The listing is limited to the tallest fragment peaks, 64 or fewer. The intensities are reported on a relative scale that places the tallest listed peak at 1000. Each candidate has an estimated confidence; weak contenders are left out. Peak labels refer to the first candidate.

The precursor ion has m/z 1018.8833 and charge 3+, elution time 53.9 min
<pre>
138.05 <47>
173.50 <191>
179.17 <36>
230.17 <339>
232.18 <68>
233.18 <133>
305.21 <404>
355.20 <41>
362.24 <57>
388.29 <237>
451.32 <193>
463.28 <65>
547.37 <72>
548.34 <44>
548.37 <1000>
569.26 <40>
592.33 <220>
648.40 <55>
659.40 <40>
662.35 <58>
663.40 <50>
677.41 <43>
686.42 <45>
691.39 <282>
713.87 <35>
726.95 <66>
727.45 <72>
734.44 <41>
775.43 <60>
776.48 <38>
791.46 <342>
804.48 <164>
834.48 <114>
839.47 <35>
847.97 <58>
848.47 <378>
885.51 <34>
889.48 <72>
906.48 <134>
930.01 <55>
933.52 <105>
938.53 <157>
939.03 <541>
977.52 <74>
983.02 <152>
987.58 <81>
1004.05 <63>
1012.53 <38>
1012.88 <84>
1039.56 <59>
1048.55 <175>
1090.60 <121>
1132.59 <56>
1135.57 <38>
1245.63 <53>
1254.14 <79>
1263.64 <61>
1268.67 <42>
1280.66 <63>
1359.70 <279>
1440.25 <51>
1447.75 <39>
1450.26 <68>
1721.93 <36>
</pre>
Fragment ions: y2+ (548.37) | cleaved tag (305.21) | b10++ (848.47) | y5+ (791.46) | b4+ (691.39) | y11+ (1359.70) | b3+ (592.33) | y1+ (451.32) | b7+ (1048.55) | b5+ (804.48) | b13++ (983.02) | y6+ (906.48) | y8+ (1090.60) | b6+ (933.52) | parent-H2O+++ (1012.88) | b19++ (1254.14) | y7+ (977.52) | b2+ (463.28) | y14++ (1004.05) | b9+ (1263.64) | b14++ (1039.56) | b1+ (362.24) | b16++ (1132.59) | internal SQK(+304.21) (648.40) | b9-H2O+ (1245.63) | a4+ (663.40) | y3+ (677.41) | y4+ (734.44) | y3-H2O+ (659.40) | internal PGDLAD (569.26) | b8+ (1135.57) | a5+ (776.48) | b10-H2O++ (839.47)
Peptide candidates: {"(+304.21)-GTEVIEDSQK(+304.21)PGDLADGGEPK(+304.21)": 0.99}
Formula: C113[13C]21H219N27[15N]6O46
Calculated mass: 3053.6339 Da
Mass error: -1.9 ppm
Intensity explained: 62%
Bonds covered: 18 of 20
Protein match: RCG63141 (Chd9nb, A6KD87)
Protein positions: 8-28
Organism: Rattus norvegicus
Precursor neutral mass: 3053.628 Da

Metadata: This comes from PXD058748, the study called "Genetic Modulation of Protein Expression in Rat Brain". The analysed material came from Rattus norvegicus. Sample details: material: whole brain. Digestion was done with trypsin. Measured on Orbitrap Fusion (HCD).